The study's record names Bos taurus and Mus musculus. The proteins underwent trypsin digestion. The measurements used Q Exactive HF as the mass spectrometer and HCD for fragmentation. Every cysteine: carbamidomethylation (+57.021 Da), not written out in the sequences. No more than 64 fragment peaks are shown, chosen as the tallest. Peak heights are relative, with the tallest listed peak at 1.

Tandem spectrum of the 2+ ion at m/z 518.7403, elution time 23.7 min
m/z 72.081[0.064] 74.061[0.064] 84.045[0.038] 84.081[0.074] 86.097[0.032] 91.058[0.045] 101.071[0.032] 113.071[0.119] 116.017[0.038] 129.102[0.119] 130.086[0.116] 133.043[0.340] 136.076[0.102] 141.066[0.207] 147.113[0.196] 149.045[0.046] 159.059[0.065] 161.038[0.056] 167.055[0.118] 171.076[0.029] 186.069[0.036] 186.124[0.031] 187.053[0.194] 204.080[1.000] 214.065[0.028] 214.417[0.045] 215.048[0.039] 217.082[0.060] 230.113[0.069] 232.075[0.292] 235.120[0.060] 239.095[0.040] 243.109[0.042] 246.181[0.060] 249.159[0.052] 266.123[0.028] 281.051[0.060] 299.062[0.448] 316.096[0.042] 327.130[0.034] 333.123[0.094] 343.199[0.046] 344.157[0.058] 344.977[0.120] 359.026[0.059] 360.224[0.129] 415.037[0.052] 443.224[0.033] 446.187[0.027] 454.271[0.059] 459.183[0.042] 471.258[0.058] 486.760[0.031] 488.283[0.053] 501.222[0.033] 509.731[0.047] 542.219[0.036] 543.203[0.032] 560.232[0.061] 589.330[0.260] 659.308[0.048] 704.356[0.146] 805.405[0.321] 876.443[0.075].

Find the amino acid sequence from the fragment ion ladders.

A neutral mass of 1035.466 Da follows from the precursor at m/z 518.7403 with charge 2+.

y series, C-terminal end first, starting from the mass of water plus a proton (19.018):
y1 147.113: +128.095 = K
y2 246.181: +99.068 = V
y3 360.224: +114.043 = N
y4 488.283: +128.059 = Q
y5 589.330: +101.047 = T
y6 704.356: +115.026 = D
y7 805.405: +101.049 = T
y8 876.443: +71.038 = A
Subtract the last y ion from the whole peptide (MH+): 160.03 = C(+57.02)

b series, N-terminal residue first, counted from a proton (1.007):
b2 232.075: +231.068 = a gap that fits A + C(+57.02) (order open)
b3 333.123: +101.048 = T

Result: CATDTQNVK, 1035.466 Da (calculated).

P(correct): 99%
Explained peaks: 204.08 -> a2; 133.04 -> a1; 805.41 -> y7; 232.08 -> b2; 589.33 -> y5; 147.11 -> y1; 704.36 -> y6; 360.22 -> y3; 129.10 -> y1-H2O; 130.09 -> y1-NH3; 333.12 -> b3; 876.44 -> y8; 84.08 -> imm(K-NH3); 230.11 -> int TQ; 74.06 -> imm(T); 72.08 -> imm(V); 217.08 -> int TD; 246.18 -> y2; 471.26 -> y4-NH3; 344.16 -> int TQN; 488.28 -> y4; 509.73 -> prec-H2O²⁺; 343.20 -> y3-NH3; 243.11 -> int QN; 459.18 -> int DTQN; 84.05 -> imm(Q-NH3); 443.22 -> int TQNV; 101.07 -> imm(Q); 214.07 -> b2-H2O; 446.19 -> int TDTQ